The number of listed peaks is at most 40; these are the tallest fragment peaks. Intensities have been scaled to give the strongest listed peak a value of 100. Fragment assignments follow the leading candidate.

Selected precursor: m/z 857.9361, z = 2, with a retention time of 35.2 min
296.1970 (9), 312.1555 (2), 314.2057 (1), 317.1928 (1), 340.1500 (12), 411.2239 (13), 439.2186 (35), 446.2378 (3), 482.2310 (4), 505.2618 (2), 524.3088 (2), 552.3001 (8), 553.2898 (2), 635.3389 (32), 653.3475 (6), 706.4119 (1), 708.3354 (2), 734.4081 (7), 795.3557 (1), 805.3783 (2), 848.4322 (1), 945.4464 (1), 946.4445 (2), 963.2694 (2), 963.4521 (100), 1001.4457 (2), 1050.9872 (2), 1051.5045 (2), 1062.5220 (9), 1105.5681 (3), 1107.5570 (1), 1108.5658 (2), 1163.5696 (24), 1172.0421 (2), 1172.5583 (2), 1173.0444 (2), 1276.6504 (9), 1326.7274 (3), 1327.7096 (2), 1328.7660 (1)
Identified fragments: 296.1970 (int VIT-H2O), 312.1555 (a3), 314.2057 (int VIT), 317.1928 (y3), 340.1500 (b3), 411.2239 (a4), 439.2186 (b4), 446.2378 (y4), 482.2310 (y9²⁺), 524.3088 (a5), 552.3001 (b5), 635.3389 (b6-H2O), 653.3475 (b6), 708.3354 (y6), 734.4081 (b7-H2O), 795.3557 (y7), 945.4464 (y9-H2O), 963.4521 (y9), 1062.5220 (y10), 1163.5696 (y11), 1276.6504 (y12)
Peptide call: [-17.0265]-QEVVITVPASFDEAAR (secure, 99%)
Error: +0.2 ppm
Explained intensity: 89%
Backbone bonds with an ion: 9 of 15
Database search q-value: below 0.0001
Neutral mass: 1713.858 Da
Stretches of unproven order: Q1-V3, P8-A9, F11-D12, A14-R16

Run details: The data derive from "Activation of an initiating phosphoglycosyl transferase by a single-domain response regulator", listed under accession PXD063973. The sample was sourced from Myxococcus xanthus DK 1622. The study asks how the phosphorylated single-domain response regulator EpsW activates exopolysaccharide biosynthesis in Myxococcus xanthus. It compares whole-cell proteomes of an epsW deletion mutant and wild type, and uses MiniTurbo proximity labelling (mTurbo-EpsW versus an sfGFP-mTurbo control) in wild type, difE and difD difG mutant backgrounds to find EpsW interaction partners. Cleavage enzyme: trypsin. Mass spectrometer: Orbitrap Exploris 480. Fragmentation method: HCD.